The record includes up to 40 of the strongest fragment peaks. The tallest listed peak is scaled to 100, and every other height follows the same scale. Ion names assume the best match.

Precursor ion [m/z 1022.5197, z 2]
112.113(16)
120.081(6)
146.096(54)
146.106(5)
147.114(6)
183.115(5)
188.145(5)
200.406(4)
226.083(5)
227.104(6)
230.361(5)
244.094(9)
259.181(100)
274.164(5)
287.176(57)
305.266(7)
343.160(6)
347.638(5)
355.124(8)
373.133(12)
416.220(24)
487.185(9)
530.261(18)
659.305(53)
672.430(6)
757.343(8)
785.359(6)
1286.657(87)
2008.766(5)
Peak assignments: 147.114 -> y1 +K, 672.430 -> y6, 1286.657 -> y11, 287.176 -> b2 +(+26.02)-LF, 416.220 -> b3 +E, 530.261 -> b4 +N, 659.305 -> b5 +E, 112.113 -> a1, 259.181 -> a2, 226.083 -> internal-EN-H2O, 227.104 -> internal-PE, 244.094 -> internal-EN, 343.160 -> internal-NEV, 487.185 -> internal-PEME, 120.081 -> immonium F
Candidate sequences:
  (+26.02)-LFENEVPEMEQGLLEIK (0.40)
Neutral mass: 2043.025 Da

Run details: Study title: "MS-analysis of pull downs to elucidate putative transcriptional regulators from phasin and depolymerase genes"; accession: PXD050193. The sample derives from Cupriavidus necator H16. Proteins were digested with trypsin. The measurements were made on Q Exactive HF. Multiply charged fragments may be listed at their singly charged m/z, since the data were charge-deconvoluted.